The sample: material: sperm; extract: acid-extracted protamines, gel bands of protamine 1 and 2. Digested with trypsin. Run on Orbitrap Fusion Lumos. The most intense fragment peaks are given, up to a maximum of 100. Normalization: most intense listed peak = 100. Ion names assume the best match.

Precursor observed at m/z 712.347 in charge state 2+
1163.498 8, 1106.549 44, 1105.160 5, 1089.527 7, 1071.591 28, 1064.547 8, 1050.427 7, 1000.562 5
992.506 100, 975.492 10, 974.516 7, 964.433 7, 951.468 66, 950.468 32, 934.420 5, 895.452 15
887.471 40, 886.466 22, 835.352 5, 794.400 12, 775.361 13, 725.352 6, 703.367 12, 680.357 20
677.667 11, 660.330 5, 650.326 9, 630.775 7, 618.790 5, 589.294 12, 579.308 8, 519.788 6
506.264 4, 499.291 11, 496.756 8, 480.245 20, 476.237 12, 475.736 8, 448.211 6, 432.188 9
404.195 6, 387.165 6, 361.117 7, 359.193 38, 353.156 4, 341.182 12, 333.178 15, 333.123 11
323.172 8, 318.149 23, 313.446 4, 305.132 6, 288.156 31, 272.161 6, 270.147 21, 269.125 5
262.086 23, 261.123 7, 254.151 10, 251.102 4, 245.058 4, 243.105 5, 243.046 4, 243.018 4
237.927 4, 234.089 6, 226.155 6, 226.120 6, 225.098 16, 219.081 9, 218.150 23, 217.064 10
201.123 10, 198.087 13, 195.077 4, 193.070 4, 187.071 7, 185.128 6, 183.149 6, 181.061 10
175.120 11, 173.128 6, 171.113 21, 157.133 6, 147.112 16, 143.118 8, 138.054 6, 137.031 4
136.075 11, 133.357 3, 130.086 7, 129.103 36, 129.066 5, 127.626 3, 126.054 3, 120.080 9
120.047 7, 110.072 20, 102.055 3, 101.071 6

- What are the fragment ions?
  120.08  immonium F
129.10  y1-H2O
130.09  y1-NH3
143.12  a2
147.11  y1
171.11  b2
201.12  y2-NH3
218.15  y2
254.15  b3-CH4SO
318.15  b3
333.12  int(AM(ox)N)
333.18  y3
404.20  a4
432.19  b4
480.25  y4
496.76  y9++
579.31  y5
618.79  y11-NH3++
680.36  y6
794.40  y7
895.45  y8
975.49  y9-NH3
992.51  y9
1089.53  y10-NH3
1106.55  y10

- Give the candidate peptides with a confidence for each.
  1) VAM(ox)NPTNTVFDAK - very strong

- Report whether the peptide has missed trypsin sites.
  No missed sites.

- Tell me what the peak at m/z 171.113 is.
  The m/z 171.113 peak is b2, meaning the first 2 residues (VA), charge 1+.

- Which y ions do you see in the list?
  y1, y2, y3, y4, y5, y6, y7, y8, y9 and y10.